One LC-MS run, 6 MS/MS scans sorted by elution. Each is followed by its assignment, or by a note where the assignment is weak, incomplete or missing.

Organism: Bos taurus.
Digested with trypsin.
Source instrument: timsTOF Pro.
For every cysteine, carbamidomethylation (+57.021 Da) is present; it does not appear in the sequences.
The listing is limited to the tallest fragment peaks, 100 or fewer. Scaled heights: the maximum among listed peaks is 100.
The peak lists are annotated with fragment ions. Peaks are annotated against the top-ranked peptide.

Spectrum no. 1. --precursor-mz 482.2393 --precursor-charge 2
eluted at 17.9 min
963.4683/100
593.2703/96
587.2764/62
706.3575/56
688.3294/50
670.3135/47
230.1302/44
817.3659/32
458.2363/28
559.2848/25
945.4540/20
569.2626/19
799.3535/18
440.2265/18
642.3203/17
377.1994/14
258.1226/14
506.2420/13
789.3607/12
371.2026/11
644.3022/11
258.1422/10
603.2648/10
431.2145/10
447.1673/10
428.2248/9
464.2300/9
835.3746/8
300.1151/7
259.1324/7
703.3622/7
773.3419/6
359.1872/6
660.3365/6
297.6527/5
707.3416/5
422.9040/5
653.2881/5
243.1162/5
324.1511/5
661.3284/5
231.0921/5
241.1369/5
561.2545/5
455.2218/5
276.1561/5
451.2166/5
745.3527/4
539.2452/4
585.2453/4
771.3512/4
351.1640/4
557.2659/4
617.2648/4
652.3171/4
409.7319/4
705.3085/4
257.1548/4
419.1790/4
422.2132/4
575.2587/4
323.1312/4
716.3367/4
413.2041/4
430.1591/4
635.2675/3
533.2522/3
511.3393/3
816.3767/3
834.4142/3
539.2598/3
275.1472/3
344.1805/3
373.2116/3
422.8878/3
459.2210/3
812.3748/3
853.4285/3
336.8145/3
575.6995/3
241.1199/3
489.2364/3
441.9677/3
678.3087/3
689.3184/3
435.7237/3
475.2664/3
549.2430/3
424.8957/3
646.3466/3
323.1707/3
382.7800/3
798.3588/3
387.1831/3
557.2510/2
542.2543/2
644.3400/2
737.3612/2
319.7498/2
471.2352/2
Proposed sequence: unassigned

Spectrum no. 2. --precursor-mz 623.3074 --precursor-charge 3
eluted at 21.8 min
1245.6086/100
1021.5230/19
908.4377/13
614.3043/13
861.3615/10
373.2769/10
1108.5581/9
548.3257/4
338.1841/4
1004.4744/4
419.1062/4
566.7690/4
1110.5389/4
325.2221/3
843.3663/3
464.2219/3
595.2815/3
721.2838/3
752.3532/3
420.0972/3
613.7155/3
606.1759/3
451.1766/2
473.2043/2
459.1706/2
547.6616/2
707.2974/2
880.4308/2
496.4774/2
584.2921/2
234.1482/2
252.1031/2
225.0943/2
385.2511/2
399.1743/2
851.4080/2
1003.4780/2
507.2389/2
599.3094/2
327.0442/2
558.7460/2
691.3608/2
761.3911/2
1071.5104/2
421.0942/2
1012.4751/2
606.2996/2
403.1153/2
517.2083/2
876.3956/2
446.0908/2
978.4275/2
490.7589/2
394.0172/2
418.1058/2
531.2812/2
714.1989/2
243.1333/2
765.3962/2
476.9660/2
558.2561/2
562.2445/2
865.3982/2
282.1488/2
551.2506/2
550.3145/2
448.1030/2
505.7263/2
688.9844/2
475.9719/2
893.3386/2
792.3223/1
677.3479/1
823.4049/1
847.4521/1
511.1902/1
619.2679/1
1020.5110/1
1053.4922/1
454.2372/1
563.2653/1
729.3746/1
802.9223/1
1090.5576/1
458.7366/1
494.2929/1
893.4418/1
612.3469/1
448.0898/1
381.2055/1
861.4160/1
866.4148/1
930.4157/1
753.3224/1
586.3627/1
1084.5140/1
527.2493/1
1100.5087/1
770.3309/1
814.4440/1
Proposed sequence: no confident match

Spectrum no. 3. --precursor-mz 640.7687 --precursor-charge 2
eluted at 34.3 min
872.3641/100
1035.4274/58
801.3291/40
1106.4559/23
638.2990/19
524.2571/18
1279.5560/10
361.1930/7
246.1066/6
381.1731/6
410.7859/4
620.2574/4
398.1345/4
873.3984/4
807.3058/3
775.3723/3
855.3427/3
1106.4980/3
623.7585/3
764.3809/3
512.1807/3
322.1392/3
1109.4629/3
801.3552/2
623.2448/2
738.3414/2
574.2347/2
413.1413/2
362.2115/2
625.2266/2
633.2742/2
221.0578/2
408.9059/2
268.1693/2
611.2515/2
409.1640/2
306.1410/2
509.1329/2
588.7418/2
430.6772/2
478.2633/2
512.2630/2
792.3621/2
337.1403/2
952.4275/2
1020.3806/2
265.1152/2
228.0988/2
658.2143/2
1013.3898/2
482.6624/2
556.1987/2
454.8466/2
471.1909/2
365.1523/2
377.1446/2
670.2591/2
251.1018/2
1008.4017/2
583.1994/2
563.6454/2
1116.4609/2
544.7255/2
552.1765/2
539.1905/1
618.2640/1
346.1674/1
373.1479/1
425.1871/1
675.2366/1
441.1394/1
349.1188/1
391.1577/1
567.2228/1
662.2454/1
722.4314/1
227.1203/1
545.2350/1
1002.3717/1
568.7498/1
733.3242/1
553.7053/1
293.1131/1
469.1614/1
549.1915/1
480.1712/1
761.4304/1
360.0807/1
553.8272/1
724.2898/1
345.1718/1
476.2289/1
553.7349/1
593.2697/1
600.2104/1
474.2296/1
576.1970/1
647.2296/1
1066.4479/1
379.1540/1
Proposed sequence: none found

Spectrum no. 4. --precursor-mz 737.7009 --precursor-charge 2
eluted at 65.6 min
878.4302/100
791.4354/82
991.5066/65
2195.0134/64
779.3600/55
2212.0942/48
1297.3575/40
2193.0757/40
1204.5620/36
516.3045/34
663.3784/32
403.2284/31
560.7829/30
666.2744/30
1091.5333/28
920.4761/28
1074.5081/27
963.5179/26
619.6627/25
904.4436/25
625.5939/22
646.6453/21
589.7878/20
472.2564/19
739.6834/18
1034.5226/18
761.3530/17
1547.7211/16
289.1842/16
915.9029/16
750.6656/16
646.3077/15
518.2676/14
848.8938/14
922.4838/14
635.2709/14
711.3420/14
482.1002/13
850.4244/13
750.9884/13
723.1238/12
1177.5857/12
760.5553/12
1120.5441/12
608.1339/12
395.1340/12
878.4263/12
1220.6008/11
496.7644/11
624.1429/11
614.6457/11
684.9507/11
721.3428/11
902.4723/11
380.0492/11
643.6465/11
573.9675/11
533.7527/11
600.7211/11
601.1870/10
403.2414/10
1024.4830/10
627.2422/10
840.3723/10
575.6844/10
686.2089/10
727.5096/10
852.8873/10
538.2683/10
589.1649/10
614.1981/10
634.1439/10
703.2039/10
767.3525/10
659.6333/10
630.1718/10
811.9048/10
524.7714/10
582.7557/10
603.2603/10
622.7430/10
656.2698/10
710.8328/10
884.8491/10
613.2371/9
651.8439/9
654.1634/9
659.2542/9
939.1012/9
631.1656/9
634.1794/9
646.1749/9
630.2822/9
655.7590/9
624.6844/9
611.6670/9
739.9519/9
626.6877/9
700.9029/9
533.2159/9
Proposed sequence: unknown
Seems to contain ions of: LGEHNIDVLEGNEQFINAAK/3 at m/z 737.70, with y4 403.23, y6 663.38, y7 791.44, y9 1034.52, b11 1177.59

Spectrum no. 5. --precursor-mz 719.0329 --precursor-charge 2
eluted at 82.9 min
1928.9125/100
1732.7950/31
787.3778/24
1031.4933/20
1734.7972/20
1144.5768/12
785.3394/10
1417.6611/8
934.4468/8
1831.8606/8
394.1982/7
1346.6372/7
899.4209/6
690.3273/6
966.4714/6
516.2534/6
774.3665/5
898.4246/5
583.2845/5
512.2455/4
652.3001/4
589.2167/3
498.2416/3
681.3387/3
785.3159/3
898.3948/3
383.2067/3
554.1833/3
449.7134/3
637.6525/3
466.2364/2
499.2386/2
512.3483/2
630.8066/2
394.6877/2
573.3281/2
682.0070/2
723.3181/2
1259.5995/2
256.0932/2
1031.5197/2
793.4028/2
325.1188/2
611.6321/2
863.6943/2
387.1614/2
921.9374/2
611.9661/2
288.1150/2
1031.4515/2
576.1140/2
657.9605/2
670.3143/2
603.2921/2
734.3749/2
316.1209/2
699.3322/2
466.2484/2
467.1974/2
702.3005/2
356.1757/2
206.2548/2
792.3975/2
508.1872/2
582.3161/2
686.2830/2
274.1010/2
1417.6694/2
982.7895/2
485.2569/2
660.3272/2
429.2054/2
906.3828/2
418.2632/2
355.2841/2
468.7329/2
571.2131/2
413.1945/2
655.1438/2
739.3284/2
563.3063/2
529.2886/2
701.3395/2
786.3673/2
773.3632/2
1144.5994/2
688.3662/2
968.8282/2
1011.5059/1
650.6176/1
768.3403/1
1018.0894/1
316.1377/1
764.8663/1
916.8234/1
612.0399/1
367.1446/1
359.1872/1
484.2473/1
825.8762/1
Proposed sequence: no confident match

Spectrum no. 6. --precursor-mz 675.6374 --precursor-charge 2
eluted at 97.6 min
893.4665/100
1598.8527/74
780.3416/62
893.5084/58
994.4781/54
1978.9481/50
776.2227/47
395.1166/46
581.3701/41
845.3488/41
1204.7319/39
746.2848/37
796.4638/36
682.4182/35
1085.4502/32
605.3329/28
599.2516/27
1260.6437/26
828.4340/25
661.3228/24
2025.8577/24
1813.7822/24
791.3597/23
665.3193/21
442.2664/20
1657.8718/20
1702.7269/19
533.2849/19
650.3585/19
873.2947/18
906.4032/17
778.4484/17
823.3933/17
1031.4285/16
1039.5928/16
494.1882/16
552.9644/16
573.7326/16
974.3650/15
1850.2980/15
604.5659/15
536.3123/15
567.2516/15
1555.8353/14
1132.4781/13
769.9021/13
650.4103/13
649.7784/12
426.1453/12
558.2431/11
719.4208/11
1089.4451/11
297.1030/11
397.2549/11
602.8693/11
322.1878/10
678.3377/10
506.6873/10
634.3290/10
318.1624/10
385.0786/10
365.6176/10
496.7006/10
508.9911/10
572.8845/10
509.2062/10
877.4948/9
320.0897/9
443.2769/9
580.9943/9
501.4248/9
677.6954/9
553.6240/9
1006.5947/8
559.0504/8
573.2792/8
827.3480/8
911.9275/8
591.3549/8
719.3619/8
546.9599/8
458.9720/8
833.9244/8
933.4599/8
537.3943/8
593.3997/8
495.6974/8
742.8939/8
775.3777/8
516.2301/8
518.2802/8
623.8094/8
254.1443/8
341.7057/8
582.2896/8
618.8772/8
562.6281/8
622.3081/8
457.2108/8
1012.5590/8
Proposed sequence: not identified